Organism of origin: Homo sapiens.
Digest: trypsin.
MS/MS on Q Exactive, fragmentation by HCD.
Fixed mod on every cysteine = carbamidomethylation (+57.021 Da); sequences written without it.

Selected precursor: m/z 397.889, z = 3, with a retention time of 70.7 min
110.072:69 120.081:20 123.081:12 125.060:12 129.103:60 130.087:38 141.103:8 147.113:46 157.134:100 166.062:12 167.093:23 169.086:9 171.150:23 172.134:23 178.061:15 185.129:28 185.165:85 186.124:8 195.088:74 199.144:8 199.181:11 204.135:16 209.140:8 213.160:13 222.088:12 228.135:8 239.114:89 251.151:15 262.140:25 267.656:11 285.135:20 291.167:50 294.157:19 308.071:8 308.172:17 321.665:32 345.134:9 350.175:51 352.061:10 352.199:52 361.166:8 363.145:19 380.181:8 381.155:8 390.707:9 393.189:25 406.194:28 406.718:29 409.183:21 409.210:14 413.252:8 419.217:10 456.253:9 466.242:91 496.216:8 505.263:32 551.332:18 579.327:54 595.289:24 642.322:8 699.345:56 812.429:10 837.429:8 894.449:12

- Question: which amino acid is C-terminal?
  Lysine (K).

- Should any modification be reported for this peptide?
  Yes, it bears a diglycine remnant of ubiquitin on K5.

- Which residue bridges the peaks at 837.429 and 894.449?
  The residue matching the gap of 57.020 is glycine (G), residue mass 57.021.

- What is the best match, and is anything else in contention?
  {"ALLGK(+114.04)WFDK": "near certain, 99%"}

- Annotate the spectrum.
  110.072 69 unknown
120.081 20 imm F
123.081 12 unknown
125.060 12 unknown
129.103 60 y1-H2O
130.087 38 y1-NH3
141.103 8 unknown
147.113 46 y1
157.134 100 a2
166.062 12 unknown
167.093 23 unknown
169.086 9 unknown
171.150 23 unknown
172.134 23 unknown
178.061 15 unknown
185.129 28 b2
185.165 85 unknown
186.124 8 unknown
195.088 74 unknown
199.144 8 unknown
199.181 11 unknown
204.135 16 unknown
209.140 8 unknown
213.160 13 unknown
222.088 12 unknown
228.135 8 unknown
239.114 89 unknown
251.151 15 unknown
262.140 25 y2
267.656 11 unknown
285.135 20 unknown
291.167 50 unknown
294.157 19 unknown
308.071 8 unknown
308.172 17 unknown
321.665 32 unknown
345.134 9 unknown
350.175 51 unknown
352.061 10 unknown
352.199 52 unknown
361.166 8 unknown
363.145 19 unknown
380.181 8 unknown
381.155 8 unknown
390.707 9 unknown
393.189 25 unknown
406.194 28 unknown
406.718 29 unknown
409.183 21 unknown
409.210 14 y3
413.252 8 unknown
419.217 10 y5^2
456.253 9 unknown
466.242 91 unknown
496.216 8 unknown
505.263 32 unknown
551.332 18 unknown
579.327 54 unknown
595.289 24 y4
642.322 8 unknown
699.345 56 unknown
812.429 10 unknown
837.429 8 y5
894.449 12 y6

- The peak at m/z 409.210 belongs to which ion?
  Peak at m/z 409.210, assigned y3: the last 3 residues (FDK), charge 1+.

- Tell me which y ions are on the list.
  y1, y2, y3, y4, y5 and y6.

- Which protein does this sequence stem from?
  F-box only protein 16 (FBXO16, Q8IX29), residues 40 to 48.

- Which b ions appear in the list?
  b2.